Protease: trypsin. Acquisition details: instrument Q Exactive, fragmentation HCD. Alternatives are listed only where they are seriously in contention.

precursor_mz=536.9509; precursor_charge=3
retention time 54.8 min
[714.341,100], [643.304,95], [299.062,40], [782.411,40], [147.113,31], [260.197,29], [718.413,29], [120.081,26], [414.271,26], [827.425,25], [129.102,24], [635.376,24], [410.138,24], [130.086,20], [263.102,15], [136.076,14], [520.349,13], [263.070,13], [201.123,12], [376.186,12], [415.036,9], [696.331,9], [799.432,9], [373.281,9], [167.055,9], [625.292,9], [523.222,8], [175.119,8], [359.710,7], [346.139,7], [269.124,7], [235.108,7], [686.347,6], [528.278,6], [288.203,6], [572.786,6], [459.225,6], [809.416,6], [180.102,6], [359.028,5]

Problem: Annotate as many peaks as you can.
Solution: {"147.113": "y1 +K", "260.197": "y2 +L", "373.281": "y3 +L", "520.349": "y4 +F", "635.376": "y5 +D", "782.411": "y6 +M(ox)", "528.278": "b4", "643.304": "b5 +D", "714.341": "b6 +A", "827.425": "b7 +L", "129.102": "y1-H2O", "130.086": "y1-NH3", "718.413": "y6-CH4SO", "269.124": "b2-NH3", "625.292": "b5-H2O", "696.331": "b6-H2O", "809.416": "b7-H2O", "686.347": "a6", "799.432": "a7", "235.108": "int. DF-CO", "263.070": "int. M(ox)D", "263.102": "int. DF", "376.186": "int. DFL", "410.138": "int. M(ox)DF", "523.222": "int. LM(ox)DF", "120.081": "immonium F"}

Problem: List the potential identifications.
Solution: Q(deam)RIEDALM(ox)DFLLK
Conf.: confident, 99%
Not ruled out: none close

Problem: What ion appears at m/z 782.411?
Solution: The peak at m/z 782.411 is y6: the last 6 residues (MDFLLK), charge 1+.

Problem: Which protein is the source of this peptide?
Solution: DUF1911 domain-containing protein (Cthe_2855, A3DJC5, Acetivibrio thermocellus), residues 130 to 142 (shared; other genes: 1).